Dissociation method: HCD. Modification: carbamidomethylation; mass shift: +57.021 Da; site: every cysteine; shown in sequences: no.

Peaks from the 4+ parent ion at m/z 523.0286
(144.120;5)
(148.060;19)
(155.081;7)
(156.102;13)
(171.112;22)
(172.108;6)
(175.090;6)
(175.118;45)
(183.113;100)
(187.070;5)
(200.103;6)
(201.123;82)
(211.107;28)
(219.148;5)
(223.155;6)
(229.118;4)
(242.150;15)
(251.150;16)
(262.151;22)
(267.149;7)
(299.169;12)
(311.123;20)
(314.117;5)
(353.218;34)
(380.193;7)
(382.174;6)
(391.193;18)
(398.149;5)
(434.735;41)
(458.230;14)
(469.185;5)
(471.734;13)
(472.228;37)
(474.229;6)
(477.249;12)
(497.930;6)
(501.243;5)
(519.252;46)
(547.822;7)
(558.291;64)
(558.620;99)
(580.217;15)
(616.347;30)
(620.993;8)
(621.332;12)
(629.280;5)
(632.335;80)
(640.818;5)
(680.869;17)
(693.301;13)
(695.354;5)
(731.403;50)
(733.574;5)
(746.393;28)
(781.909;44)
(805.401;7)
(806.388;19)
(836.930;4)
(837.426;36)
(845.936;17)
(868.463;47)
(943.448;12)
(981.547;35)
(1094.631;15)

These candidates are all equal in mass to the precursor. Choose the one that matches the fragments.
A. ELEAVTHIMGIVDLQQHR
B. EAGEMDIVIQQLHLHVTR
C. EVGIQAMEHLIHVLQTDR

Option C, EVGIQAMEHLIHVLQTDR.

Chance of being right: 0.99
Ions assigned: int(GI) = 171.112 | int(QA-CO) = 172.108 | y1 = 175.118 | int(QA) = 200.103 | a2 = 201.123 | b2-H2O = 211.107 | int(HL-CO) = 223.155 | b2 = 229.118 | int(IQ) = 242.150 | int(HL) = 251.150 | int(GIQ) = 299.169 | int(EHL) = 380.193 | y3 = 391.193 | int(MEH) = 398.149 | y7 2+ = 434.735 | int(AMEH) = 469.185 | y12 3+ = 497.930 | y4-H2O = 501.243 | y4 = 519.252 | y9 2+ = 547.822 | y10 2+ = 616.347 | y16 3+ = 620.993 | y16 3+ M+1 = 621.332 | y5 = 632.335 | y11 2+ = 680.869 | y6 = 731.403 | y12 2+ = 746.393 | y13 2+ = 781.909 | y14-H2O 2+ = 836.930 | y14-NH3 2+ = 837.426 | y14 2+ = 845.936 | y7 = 868.463 | y8 = 981.547 | y9 = 1094.631